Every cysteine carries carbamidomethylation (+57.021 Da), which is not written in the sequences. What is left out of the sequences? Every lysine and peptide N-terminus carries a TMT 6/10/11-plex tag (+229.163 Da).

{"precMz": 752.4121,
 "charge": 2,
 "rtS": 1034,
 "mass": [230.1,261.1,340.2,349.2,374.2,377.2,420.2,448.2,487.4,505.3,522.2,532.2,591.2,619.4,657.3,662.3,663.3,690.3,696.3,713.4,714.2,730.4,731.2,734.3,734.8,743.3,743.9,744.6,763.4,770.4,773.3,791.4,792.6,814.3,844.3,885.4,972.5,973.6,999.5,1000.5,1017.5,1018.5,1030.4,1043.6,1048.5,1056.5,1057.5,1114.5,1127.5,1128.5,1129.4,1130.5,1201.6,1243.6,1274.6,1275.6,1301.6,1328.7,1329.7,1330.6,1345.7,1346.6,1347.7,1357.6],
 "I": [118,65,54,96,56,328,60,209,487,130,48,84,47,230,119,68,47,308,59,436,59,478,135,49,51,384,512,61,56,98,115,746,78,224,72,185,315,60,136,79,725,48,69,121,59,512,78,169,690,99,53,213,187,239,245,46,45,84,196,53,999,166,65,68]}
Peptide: FAGNATPELAQR (99%)
Modified residues: only the fixed ones | Formula: C63[13C]4H107N18[15N]O20 | Error: +3.5 ppm | Bond coverage: 10 of 11 | Species: Escherichia coli | Measured neutral mass: 1502.810 Da | Order not fixed by the main ion series: P7-E8
Ions assigned: 374.2 is y3, 487.4 is y4, 713.4 is y6, 814.3 is y7, 885.4 is y8, 999.5 is y9, 1056.5 is y10, 1127.5 is y11, 377.2 is b1, 448.2 is b2, 505.3 is b3, 619.4 is b4, 690.3 is b5, 791.4 is b6, 1017.5 is b8, 1130.5 is b9, 1201.6 is b10, 1329.7 is b11, 696.3 is y6-NH3, 773.3 is b6-H2O, 349.2 is a1, 420.2 is a2, 591.2 is a4, 662.3 is a5, 763.4 is a6, 1301.6 is a11, 743.3 is parent-H2O++, 714.2 is y6 iso1, 792.6 is b6 iso1, 1018.5 is b8 iso1, 1057.5 is y10 iso1, 1128.5 is y11 iso1, 1330.6 is b11 iso1

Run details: The sample was prepared from Escherichia coli. Conditions of this sample: strain: DH5-alpha; material: cell lysate digest; medium: LB broth. Proteolysis was carried out with trypsin. Instrument: Orbitrap Fusion, CID. Expect fragment mass errors of up to 0.5 m/z.